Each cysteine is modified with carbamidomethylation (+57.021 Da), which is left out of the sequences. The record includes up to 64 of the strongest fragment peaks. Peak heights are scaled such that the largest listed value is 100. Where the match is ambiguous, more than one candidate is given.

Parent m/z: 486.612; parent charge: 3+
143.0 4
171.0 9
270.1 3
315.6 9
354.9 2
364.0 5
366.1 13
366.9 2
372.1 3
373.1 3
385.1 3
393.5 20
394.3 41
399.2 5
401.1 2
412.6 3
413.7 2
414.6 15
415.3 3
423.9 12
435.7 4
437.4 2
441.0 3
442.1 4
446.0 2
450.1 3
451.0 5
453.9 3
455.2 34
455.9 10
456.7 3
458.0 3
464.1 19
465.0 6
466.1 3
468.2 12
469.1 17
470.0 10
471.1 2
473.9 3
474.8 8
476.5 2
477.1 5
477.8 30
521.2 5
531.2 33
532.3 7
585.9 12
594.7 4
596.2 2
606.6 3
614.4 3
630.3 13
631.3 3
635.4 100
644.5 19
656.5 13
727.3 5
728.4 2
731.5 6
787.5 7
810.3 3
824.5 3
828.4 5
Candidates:
1. AVVEASGLTVGDIVK	0.99
Explained intensity: 55%
Fragment assignments:
143.0 4 a2
171.0 9 b2
270.1 3 b3
315.6 9 y6++
354.9 2 n/a
364.0 5 n/a
366.1 13 y7++
366.9 2 n/a
372.1 3 n/a
373.1 3 n/a
385.1 3 n/a
393.5 20 n/a
394.3 41 n/a
399.2 5 b4
401.1 2 n/a
412.6 3 n/a
413.7 2 n/a
414.6 15 b9++
415.3 3 n/a
423.9 12 n/a
435.7 4 n/a
437.4 2 n/a
441.0 3 n/a
442.1 4 n/a
446.0 2 n/a
450.1 3 n/a
451.0 5 n/a
453.9 3 n/a
455.2 34 b10-H2O++
455.9 10 n/a
456.7 3 n/a
458.0 3 n/a
464.1 19 b10++
465.0 6 n/a
466.1 3 n/a
468.2 12 n/a
469.1 17 n/a
470.0 10 n/a
471.1 2 n/a
473.9 3 n/a
474.8 8 n/a
476.5 2 n/a
477.1 5 n/a
477.8 30 n/a
521.2 5 n/a
531.2 33 y5
532.3 7 y5 isotope
585.9 12 y12-H2O++
594.7 4 y12++
596.2 2 b7-H2O
606.6 3 n/a
614.4 3 n/a
630.3 13 y6
631.3 3 y6 isotope
635.4 100 y13-H2O++
644.5 19 y13++
656.5 13 b14++
727.3 5 b8
728.4 2 b8 isotope
731.5 6 n/a
787.5 7 n/a
810.3 3 n/a
824.5 3 n/a
828.4 5 b9

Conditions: Sample organism: Vibrio cholerae. Experimental condition: strain: N16961 (El Tor O1); material: culture supernatant; genotype: wild type; medium: LB broth; fraction: gel segment 10. Proteolysis was carried out with trypsin. Instrument used: LTQ Orbitrap Velos. Low-resolution MS/MS; allow 0.5 m/z on fragment masses.